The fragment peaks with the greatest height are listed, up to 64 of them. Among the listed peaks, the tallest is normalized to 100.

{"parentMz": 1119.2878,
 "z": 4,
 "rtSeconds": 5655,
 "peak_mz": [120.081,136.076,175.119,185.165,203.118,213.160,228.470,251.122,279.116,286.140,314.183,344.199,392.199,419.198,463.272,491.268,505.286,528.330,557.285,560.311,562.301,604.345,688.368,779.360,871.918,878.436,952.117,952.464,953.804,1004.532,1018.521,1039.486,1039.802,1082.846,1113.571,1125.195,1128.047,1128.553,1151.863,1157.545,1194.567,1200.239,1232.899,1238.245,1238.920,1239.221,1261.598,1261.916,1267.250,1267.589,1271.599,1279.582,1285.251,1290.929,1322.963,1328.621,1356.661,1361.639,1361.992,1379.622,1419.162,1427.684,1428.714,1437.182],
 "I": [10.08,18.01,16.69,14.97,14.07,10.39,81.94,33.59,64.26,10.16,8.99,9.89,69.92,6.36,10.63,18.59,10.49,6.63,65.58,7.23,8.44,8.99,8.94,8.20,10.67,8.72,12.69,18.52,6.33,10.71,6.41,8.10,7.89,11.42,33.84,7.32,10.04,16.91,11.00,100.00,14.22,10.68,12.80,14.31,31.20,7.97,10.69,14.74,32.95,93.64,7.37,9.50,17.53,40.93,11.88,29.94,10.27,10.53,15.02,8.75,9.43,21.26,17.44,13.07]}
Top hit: FMLVLASNQPEQFDWAINDRINEMVHFDLPGQEERER (0.90)
Modifications: none
Elemental formula: C197H297N55O61S2
Monoisotopic mass: 4473.1270 Da
Explained intensity: 64%
Bond coverage: 16 of 36
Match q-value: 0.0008
Source protein: ATPase family AAA domain-containing protein 3A (ATAD3A, Q9NVI7)
Residues: 447-483
Taxon: Homo sapiens
Measured neutral mass: 4473.122 Da
Marked peaks:
175.119 → y1
1113.571 → y9
557.285 → y9^2
871.918 → y14^2
1128.047 → y18^2
1427.684 → y23^2
952.117 → y23^3
1039.486 → y25^3
1125.195 → y27^3
1157.545 → y28^3
1200.239 → y29^3
1238.245 → y30^3
1267.250 → y31^3
1290.929 → y32^3
1328.621 → y33^3
1361.639 → y34^3
279.116 → b2
392.199 → b3
491.268 → b4
604.345 → b5
1004.532 → b9
1082.846 → b27^3
1419.162 → y23-17^2
251.122 → a2
463.272 → a4
185.165 → int(LV-28)
213.160 → int(LV)
344.199 → int(MLV)
120.081 → imm F
1128.553 → y18^2+i
1267.589 → y31^3+i

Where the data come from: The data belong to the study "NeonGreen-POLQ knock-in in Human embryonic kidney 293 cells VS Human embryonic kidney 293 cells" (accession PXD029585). The sample was obtained from Homo sapiens. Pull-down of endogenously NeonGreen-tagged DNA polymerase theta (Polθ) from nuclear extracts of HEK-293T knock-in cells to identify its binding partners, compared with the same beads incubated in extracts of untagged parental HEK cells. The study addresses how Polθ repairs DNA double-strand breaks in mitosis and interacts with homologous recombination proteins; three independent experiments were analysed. Sample details: strain: HEK-293T; material: nuclear extract; extract: mNeonGreen-Trap immunoprecipitation. The sample was digested using trypsin. Instrument = Orbitrap Exploris 480; fragmentation = HCD.